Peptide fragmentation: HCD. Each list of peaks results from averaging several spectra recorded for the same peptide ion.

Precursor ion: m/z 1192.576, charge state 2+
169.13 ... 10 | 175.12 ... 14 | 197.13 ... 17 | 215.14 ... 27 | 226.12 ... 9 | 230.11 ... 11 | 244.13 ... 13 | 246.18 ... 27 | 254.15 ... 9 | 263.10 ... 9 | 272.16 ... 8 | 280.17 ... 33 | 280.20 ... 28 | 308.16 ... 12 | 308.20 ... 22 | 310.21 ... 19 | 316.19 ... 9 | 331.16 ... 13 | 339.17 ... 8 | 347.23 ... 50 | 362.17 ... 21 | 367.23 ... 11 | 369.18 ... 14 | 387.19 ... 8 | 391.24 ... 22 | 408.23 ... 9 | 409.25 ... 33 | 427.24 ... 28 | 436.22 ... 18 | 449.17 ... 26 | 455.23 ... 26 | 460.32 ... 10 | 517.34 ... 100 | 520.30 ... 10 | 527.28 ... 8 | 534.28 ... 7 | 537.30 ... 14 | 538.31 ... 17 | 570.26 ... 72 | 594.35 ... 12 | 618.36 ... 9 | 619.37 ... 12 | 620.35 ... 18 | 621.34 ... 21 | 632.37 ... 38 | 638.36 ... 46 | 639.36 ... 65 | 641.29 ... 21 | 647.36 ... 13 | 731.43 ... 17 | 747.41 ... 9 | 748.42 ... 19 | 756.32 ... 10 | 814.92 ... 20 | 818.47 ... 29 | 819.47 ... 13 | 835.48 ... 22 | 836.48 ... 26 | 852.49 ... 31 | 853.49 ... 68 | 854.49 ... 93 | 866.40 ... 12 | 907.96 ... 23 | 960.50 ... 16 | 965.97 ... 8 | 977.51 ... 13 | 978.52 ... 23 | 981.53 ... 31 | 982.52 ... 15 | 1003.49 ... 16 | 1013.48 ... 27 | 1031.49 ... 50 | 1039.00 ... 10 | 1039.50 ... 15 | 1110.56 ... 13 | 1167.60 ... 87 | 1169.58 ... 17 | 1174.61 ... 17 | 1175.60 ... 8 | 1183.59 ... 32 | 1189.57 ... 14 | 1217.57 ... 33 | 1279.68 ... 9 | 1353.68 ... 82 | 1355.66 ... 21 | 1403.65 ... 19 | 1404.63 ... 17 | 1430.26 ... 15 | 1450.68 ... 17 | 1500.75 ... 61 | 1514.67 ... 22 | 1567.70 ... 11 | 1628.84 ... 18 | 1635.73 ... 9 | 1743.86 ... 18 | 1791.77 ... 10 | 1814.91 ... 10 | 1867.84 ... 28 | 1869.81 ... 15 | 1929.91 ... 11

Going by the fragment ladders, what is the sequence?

Charge 2+ and m/z 1192.576 put the neutral mass of the precursor at 2383.137 Da.

y series, C-terminal end first, starting from the mass of water plus a proton (19.018):
y2 246.18: +227.16 = a gap, perhaps K + V
y3 347.23: +101.05 = T
y4 460.32: +113.09 = L/I
y5 517.34: +57.02 = G
y6 632.37: +115.03 = D
y7 731.43: +99.06 = V
y8 818.47: +87.04 = S
y9 981.53: +163.06 = Y
y10 1110.56: +129.03 = E
y11 1167.60: +57.04 = G
y12 1353.68: +186.08 = W
y13 1500.75: +147.07 = F
y14 1628.84: +128.09 = K
y15 1743.86: +115.02 = a gap consistent with D
y16 1814.91: +71.05 = A
MH+ minus the last y ion: 569.23 = unidentified residues

b series (read from the N-terminus; start 1.007, a proton):
b? 308.16: +307.15 = unidentified residues
b? 455.23: +147.07 = F
b? 570.26: +115.03 = D
b? 641.29: +71.03 = A
b? 756.32: +115.03 = a gap consistent with D
b? 1031.49: +275.17 = a gap, perhaps F + K
b? 1217.57: +186.08 = W
b? 1403.65: +186.08 = a gap, perhaps W, or A + D, or E + G
b? 1867.84: +464.19 = unidentified residues

Putting the steps together: [307.15]FDA[115.03]KFWGEYSVDGLT[227.16]. This is not a full sequence. L = Leu or Ile.

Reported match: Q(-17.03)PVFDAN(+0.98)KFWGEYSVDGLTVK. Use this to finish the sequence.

307.15: Q(-17.03)PV, 307.153 by calculation
115.03: N(+0.98), 115.027 by calculation
227.16: VK, 227.163 by calculation
The peptide's calculated mass is 2383.137 Da.

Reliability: firm
Marked peaks:
| m/z | ion |
|---|---|
| 517.34 | y5+ |
| 1167.60 | y11+ |
| 1353.68 | y12+ |
| 570.26 | b5+ |
| 1500.75 | y13+ |
| 347.23 | y3+ |
| 1031.49 | b9+ |
| 632.37 | y6+ |
| 1217.57 | b10+ |
| 280.17 | a3+ |
| 1183.59 | prec-H2O++ |
| 981.53 | y9+ |
| 818.47 | y8+ |
| 1867.84 | b16+ |
| 427.24 | a4+ |
| 215.14 | int(LT) |
| 246.18 | y2+ |
| 1013.48 | b9-H2O+ |
| 449.17 | int(FDAN(+0.98)) |
| 455.23 | b4+ |
| 907.96 | y16++ |
| 641.29 | b6+ |
| 362.17 | int(VFD) |
| 814.92 | y14++ |
| 1403.65 | b12+ |
| 1743.86 | y15+ |
| 1628.84 | y14+ |
| 197.13 | int(PV) |
| 731.43 | y7+ |
| 1404.63 | b12+ 13C |
| 1003.49 | a9+ |
| 1039.50 | y18++ 13C |
| 982.52 | y9+ 13C |
| 1189.57 | a10+ |
| 1110.56 | y10+ |
| 244.13 | int(N(+0.98)K) |
| 819.47 | y8+ 13C |
| 308.16 | b3+ |
| 866.40 | b8-H2O+ |
| 460.32 | y4+ |
| 1039.00 | y18++ |
| 169.13 | int(PV-CO) |
| 756.32 | b7+ |
| 1814.91 | y16+ |
| 254.15 | int(GLT-H2O) |
| 263.10 | int(FD) |
| 1635.73 | b14-H2O+ |
| 272.16 | int(GLT) |
| 387.19 | int(DGLT) |